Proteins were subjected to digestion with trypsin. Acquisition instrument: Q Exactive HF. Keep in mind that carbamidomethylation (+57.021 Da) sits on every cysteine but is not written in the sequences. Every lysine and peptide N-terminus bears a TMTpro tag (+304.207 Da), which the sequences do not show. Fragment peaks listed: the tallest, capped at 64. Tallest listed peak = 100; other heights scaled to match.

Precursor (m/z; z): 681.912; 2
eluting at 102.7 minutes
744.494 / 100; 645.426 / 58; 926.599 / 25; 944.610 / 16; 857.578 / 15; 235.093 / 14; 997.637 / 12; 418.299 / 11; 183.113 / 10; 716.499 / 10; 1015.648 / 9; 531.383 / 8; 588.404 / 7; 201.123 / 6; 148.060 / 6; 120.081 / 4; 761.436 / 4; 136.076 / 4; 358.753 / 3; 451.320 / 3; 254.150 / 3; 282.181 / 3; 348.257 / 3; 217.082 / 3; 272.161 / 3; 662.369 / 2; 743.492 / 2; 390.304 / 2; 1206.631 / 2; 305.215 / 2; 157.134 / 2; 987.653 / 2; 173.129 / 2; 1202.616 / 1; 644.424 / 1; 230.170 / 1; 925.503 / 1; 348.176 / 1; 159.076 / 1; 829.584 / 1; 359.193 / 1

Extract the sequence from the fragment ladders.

The neutral mass calculated from the precursor m/z 681.912 and charge 2+ is 1361.809 Da.

y series, read from the C-terminus, beginning at water plus a proton (19.018):
y1 148.060: +129.042 = E
y2 235.093: +87.033 = S
y3 348.176: +113.083 = L/I
From the last y ion to the whole peptide (MH+): 1014.64 = a stretch that the mass alone does not identify

The b ladder begins at 1.007 (a proton) and is read from the N-terminus:
b1 418.299: +417.292 = L/I with the terminal +304.21
b2 531.383: +113.084 = L/I
b3 588.404: +57.021 = G
b4 645.426: +57.022 = G
b5 744.494: +99.068 = V
b6 857.578: +113.084 = L/I
b7 944.610: +87.032 = S
b8 1015.648: +71.038 = A
Remainder from the last b ion to MH+ minus water: 329.16 = a stretch that the mass alone does not identify

So the match is ILGGVISAISE, and its mass works out to 1361.809 Da. Telling L from I takes more than these masses.

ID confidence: 99%
Annotated peaks: 148.060 (y1) | 159.076 (int(SA)) | 173.129 (int(IS-CO)) | 183.113 (int(IS-H2O)) | 201.123 (int(IS)) | 217.082 (y2-H2O) | 235.093 (y2) | 254.150 (int(ISA-H2O)) | 272.161 (int(ISA)) | 305.215 (whole tag) | 348.176 (y3) | 359.193 (int(SAIS)) | 390.304 (a1) | 418.299 (b1) | 531.383 (b2) | 588.404 (b3) | 645.426 (b4) | 716.499 (a5) | 744.494 (b5) | 829.584 (a6) | 857.578 (b6) | 926.599 (b7-H2O) | 944.610 (b7) | 987.653 (a8) | 997.637 (b8-H2O) | 1015.648 (b8)